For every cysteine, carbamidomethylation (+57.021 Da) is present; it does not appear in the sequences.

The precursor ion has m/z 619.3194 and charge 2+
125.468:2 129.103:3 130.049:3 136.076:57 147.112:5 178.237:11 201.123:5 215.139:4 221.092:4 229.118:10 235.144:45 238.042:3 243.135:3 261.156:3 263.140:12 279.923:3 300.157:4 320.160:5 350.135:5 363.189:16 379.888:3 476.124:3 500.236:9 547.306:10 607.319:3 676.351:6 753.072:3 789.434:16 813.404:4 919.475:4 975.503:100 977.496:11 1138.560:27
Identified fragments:
  147.112 y1
  363.189 y3
  547.306 y5
  676.351 y6
  789.434 y7
  975.503 y9
  1138.560 y10
  263.140 b2
  320.160 b3
  129.103 y1-18
  235.144 a2
  215.139 internal IT
  221.092 internal YG
  243.135 internal EL
  300.157 internal GEL
  350.135 internal YGE
  136.076 immonium Y
Call: VYGELEAITDK
Probability: 0.99
Precursor mass error: +0.4 ppm
Cleavages seen: 8 of 10
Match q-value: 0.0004
Taxon: Trichoplusia ni

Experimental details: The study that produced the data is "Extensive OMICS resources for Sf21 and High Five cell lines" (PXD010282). Species in the dataset: Spodoptera frugiperda and Trichoplusia ni. The sample: strain: High Five; material: cells; extract: tryptic peptides, high pH reversed-phase prefractionated; method: MaxQuant Andromeda peak list, HCD FTMS. The digestion used trypsin. Peaks come from MaxQuant's processed lists, in which most multiply charged fragments are given as 1+.